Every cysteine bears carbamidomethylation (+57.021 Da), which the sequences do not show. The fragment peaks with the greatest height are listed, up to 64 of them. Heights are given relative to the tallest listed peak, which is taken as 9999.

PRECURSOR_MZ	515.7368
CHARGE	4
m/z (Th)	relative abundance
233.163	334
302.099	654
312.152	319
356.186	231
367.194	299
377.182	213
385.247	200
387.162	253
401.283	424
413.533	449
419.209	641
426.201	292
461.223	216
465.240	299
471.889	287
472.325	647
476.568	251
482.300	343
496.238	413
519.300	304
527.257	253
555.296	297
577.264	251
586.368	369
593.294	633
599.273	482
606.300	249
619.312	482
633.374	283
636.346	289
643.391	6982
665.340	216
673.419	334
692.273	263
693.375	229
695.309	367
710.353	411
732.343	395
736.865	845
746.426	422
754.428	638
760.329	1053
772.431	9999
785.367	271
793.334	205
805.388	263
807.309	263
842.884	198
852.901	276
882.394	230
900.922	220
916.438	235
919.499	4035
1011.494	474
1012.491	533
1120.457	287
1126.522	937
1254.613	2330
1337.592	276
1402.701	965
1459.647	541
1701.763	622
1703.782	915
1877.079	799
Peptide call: EDLDDAFKDDRFPEYGK
Conf.: 90%
Mods: none; Calculated monoisotopic mass: 2058.9171 Da; Share of listed intensity explained: 15%; Precursor neutral mass: 2058.918 Da
Peak labels:
- 1254.613: y10
- 1126.522: y9
- 736.865: y12^2+
- 593.294: y5
- 1012.491: y8 13C
- 1011.494: y8
- 496.238: y4
- 367.194: y3
- 785.367: y13-H2O^2+
- 842.884: y14-H2O^2+

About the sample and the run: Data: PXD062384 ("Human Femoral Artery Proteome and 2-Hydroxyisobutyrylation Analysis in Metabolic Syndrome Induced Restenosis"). The material is from Homo sapiens. Enzyme: trypsin. Measurements were performed with timsTOF Pro as the instrument. The software merged each recognised isotope cluster into one peak at charge 1.